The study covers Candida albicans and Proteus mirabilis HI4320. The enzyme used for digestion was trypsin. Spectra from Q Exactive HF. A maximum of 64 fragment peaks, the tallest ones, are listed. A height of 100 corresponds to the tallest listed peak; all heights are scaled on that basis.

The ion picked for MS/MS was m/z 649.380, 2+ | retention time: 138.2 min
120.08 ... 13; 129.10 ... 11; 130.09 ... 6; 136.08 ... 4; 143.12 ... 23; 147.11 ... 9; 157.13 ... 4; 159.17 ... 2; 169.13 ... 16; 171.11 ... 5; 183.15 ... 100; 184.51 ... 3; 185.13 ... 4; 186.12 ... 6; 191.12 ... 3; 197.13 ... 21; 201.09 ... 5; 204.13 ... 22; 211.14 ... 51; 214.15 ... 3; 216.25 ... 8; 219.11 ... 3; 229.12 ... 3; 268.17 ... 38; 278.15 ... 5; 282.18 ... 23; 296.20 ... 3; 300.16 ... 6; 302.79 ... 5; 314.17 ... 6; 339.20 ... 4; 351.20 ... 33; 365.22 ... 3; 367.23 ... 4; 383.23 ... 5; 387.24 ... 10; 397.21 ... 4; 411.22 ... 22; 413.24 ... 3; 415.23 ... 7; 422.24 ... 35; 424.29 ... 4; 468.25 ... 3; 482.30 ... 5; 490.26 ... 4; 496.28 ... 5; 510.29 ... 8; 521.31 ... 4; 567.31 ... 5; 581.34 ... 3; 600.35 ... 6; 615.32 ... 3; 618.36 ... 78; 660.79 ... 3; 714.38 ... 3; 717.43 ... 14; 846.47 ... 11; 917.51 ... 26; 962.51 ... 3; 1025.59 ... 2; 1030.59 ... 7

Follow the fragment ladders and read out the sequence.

The precursor at m/z 649.380 with charge 2+ has a neutral mass of 1296.745 Da.

y ladder, read from the C-terminal end, beginning with water plus a proton (19.018):
y1 147.11: +128.09 = K
y2 204.13: +57.02 = G
y3 351.20: +147.07 = F
y4 422.24: +71.04 = A
y5 521.31: +99.07 = V
y6 618.36: +97.05 = P
y7 717.43: +99.07 = V
y8 846.47: +129.04 = E
y9 917.51: +71.04 = A
y10 1030.59: +113.08 = L/I
Last y -> MH+ (whole peptide): 267.16 = a stretch of undetermined residues

Beginning at a proton (1.007), read the b ions from the N-terminus:
b2 171.11: +170.10 = a gap that may be A + V, or G + L/I (this step gives no order)
b3 268.17: +97.06 = P
b(n) 581.34: +313.17 = a stretch of undetermined residues

These singly charged ions give only part of the sequence: [170.10 Da]PLAEVPVAFGK. L is written for L/I.

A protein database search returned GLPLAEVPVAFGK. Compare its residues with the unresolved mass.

170.10 Da is GL, whose residues add up to 170.106.
Whole peptide: calculated 1296.744 Da, measured 1296.745.

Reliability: 99%
Fragment matches:
120.08 Imm-F
129.10 y1-H2O
130.09 y1-NH3
143.12 a2
147.11 y1
157.13 int(LA-CO)
169.13 int(VP-CO)
171.11 b2
183.15 int(LP-CO)
185.13 int(LA)
186.12 y2-H2O
191.12 int(AF-CO)
197.13 int(VP)
201.09 int(AE)
204.13 y2
211.14 int(LP)
219.11 int(AF)
229.12 int(EV)
268.17 b3
282.18 int(PLA)
296.20 int(VPV)
300.16 int(AEV)
314.17 int(LAE)
351.20 y3
367.23 int(VPVA)
397.21 int(AEVP)
411.22 int(PLAE)
413.24 int(LAEV)
415.23 y8-NH3²⁺
422.24 y4
510.29 int(PLAEV)
521.31 y5
581.34 b6
618.36 y6
717.43 y7
846.47 y8
917.51 y9
1030.59 y10